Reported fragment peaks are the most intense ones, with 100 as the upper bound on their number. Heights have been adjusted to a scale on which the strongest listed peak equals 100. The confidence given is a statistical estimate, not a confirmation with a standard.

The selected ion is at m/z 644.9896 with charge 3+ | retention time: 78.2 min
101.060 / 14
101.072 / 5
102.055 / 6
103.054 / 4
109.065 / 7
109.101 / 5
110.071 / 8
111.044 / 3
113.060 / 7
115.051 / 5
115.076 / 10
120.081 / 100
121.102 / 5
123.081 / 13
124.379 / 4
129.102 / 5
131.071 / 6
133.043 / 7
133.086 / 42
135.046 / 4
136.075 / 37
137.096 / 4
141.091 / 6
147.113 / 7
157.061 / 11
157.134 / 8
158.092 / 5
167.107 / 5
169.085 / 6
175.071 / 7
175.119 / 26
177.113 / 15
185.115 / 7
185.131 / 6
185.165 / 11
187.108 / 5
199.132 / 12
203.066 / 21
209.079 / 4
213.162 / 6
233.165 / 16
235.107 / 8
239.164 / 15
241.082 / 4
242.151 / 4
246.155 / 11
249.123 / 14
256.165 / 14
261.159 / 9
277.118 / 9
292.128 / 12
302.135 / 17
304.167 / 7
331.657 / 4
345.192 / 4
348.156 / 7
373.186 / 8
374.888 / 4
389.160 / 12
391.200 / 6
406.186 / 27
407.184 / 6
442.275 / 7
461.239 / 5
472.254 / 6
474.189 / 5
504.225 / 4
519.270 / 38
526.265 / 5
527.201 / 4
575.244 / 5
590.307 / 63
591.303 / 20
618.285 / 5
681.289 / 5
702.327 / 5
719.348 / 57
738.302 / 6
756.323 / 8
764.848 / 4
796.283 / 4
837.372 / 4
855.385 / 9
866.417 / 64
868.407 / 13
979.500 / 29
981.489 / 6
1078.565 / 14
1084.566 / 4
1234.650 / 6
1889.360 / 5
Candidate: SDVYSFGVVLFEALC[Carbamidomethyl]AR
Match confidence: 99%
Modified residues: carbamidomethylation on C15
Calculated monoisotopic mass: 1931.9451 Da
Mass error: +0.9 ppm
Share of listed intensity explained: 63%
Bonds covered: 13 of 16
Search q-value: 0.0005
Order taken from the database: S1-D2, Y4-F6
Marked peaks: E immonium 102.055, F immonium 120.081, C(cam) immonium 133.043, Y immonium 136.075, y1-NH3 158.092, a2 175.071, y1 175.119, b2 203.066, int. LF-CO 233.165, int. SF 235.107, y2 246.155, int. FE-CO 249.123, int. GVV 256.165, int. LF 261.159, int. FE 277.118, int. SFG 292.128, b3 302.135, int. FGV 304.167, int. FEA 348.156, y3-NH3 389.160, int. SFGV 391.200, y3 406.186, int. LFEA 461.239, y4 519.270, y5 590.307, b6-H2O 681.289, y6-NH3 702.327, y6 719.348, b7-H2O 738.302, b7 756.323, b8-H2O 837.372, b8 855.385, y7 866.417, y8 979.500, y9 1078.565, y11 1234.650

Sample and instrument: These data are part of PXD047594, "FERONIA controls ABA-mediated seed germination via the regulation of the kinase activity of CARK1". Taxonomy: Arabidopsis thaliana. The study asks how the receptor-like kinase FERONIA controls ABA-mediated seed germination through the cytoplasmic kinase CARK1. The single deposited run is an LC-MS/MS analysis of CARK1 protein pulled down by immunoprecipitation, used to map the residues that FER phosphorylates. Sample conditions: material: immunoprecipitated protein; extract: immunoprecipitation, tryptic digest. The digest was prepared with trypsin. For these measurements the instrument was Q Exactive HF and fragmentation was done by HCD.